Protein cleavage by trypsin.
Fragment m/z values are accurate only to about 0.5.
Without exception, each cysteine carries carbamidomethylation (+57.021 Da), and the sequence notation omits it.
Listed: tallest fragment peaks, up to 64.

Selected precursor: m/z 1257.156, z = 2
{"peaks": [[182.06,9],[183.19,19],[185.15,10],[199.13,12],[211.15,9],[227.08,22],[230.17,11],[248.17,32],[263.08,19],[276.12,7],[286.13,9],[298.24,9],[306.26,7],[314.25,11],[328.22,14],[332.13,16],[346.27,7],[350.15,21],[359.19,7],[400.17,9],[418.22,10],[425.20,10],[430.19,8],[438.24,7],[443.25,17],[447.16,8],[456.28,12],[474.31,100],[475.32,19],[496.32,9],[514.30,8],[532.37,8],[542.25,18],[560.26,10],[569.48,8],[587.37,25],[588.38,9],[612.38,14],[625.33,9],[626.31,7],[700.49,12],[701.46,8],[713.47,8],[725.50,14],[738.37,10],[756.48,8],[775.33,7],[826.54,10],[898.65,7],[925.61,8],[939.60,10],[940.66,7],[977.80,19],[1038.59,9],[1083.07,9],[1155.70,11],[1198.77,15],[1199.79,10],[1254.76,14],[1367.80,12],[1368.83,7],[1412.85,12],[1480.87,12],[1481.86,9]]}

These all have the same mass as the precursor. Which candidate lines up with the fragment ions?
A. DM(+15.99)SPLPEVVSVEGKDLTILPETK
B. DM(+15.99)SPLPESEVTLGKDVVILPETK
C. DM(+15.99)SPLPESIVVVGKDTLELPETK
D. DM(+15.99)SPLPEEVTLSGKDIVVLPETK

Choice B, DM(+15.99)SPLPESEVTLGKDVVILPETK. Totals of matched b and y ions: 11 for A, 14 for B, 10 for C and 12 for D.

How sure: 0.99
Interpreted peaks: 474.31 -> y4, 248.17 -> y2, 587.37 -> y5, 350.15 -> b3, 977.80 -> y18++, 475.32 -> y4 isotope, 263.08 -> b2, 542.25 -> b5-H2O, 332.13 -> b3-H2O, 1198.77 -> y11, 700.49 -> y6, 1412.85 -> y13, 456.28 -> y4-H2O, 230.17 -> y2-H2O, 560.26 -> b5, 588.38 -> y5 isotope, 447.16 -> b4, 430.19 -> b4-NH3, 532.37 -> a5, 756.48 -> y14++, 569.48 -> y5-H2O, 359.19 -> y3-H2O, 898.65 -> y8